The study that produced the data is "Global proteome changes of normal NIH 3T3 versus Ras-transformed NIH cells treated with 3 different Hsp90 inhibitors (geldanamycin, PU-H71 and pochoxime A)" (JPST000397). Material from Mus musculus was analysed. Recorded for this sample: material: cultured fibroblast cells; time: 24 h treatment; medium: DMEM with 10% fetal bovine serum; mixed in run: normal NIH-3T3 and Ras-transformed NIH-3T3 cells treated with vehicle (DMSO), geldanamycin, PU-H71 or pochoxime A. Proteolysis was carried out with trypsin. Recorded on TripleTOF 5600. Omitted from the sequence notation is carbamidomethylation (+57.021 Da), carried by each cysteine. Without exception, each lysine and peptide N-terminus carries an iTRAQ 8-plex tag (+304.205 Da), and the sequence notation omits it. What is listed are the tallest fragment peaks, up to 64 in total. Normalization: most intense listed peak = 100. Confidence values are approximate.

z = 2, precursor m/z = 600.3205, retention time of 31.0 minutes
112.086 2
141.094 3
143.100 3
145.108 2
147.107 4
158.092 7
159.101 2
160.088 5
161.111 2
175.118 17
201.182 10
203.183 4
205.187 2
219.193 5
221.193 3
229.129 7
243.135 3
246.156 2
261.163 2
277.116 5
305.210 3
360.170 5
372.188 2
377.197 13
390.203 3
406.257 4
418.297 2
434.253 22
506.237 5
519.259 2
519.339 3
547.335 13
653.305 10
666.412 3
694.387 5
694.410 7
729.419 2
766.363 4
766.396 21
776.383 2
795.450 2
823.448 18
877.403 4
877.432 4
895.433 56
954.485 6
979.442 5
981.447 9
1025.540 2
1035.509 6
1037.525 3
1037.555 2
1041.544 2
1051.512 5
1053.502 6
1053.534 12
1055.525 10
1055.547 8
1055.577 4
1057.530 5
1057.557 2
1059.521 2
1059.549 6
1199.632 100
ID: ELFEMAR
Estimated probability: 99%
Elemental formula: C46[13C]7H86N13[15N]O15S
Calculated monoisotopic mass: 1198.6323 Da
Error: -4.9 ppm
Bonds covered: 6 of 6
Residues the ladder does not order: none
Assignments: 175.118 [y1+] | 246.156 [y2+] | 377.197 [y3+] | 506.237 [y4+] | 653.305 [y5+] | 766.396 [y6+] | 434.253 [b1+] | 547.335 [b2+] | 694.410 [b3+] | 823.448 [b4+] | 954.485 [b5+] | 1025.540 [b6+] | 158.092 [y1-NH3+] | 229.129 [y2-NH3+] | 360.170 [y3-NH3+] | 406.257 [a1+] | 519.339 [a2+] | 666.412 [a3+] | 795.450 [a4+] | 1199.632 [precursor+] | 372.188 [int. LFE-H2O] | 390.203 [int. LFE] | 112.086 [immonium R-NH3] | 305.210 [whole tag]